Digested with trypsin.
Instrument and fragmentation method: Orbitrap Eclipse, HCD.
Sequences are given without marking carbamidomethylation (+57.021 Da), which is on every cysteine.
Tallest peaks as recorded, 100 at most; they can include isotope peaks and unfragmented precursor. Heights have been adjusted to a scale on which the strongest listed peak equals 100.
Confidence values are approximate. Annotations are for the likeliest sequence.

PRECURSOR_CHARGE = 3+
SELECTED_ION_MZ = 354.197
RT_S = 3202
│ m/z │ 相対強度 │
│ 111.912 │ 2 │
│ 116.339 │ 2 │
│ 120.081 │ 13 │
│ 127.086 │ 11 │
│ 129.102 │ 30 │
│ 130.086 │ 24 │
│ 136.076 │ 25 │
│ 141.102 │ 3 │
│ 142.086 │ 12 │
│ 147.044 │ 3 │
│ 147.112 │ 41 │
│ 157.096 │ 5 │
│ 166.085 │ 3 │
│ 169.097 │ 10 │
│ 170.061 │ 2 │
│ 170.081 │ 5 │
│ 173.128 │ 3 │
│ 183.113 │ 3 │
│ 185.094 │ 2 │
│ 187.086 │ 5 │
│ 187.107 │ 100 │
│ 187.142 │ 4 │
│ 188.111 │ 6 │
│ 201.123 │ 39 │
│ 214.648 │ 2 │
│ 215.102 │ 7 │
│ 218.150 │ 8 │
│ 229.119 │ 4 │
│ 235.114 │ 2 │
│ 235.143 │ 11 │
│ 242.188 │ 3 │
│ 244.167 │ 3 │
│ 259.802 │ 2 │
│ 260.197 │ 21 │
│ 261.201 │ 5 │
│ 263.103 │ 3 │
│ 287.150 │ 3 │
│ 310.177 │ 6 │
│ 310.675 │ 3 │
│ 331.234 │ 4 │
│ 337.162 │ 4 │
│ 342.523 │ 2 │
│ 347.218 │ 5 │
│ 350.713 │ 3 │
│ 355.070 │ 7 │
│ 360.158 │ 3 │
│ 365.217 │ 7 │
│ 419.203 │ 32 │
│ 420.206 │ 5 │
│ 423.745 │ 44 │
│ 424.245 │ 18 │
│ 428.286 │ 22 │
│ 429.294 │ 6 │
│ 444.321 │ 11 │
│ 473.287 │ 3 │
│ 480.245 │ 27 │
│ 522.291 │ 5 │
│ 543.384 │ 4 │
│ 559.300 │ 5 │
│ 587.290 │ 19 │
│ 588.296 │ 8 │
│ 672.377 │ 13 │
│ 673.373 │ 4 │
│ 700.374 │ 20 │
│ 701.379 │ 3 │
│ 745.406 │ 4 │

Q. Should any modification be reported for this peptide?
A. None to report.

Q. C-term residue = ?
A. Lysine [K].

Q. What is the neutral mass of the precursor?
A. It is 1059.569 Da, since (m/z − 1.00728) × 3 gives that value.

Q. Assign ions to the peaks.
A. 147.112 is y1, 260.197 is y2, 331.234 is y3, 428.286 is y4, 214.648 is y4++, 423.745 is y7++, 215.102 is b2, 129.102 is y1-H2O, 130.086 is y1-NH3, 242.188 is y2-H2O, 187.107 is a2, 141.102 is int. PA-CO, 169.097 is int. PA, 419.203 is int. FRD, 120.081 is imm(F), 188.111 is a2 M+1, 261.201 is y2 M+1, 420.206 is int. FRD M+1, 424.245 is y7++ M+1

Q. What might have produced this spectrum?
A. DVFRDPALK
How sure: 0.99
Other candidates: none in contention

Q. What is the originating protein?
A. Putative interferon-induced protein like protein (H671_7g18688, A0A061I0D8), residues 43 to 51 (other genes whose proteins hold it: 6).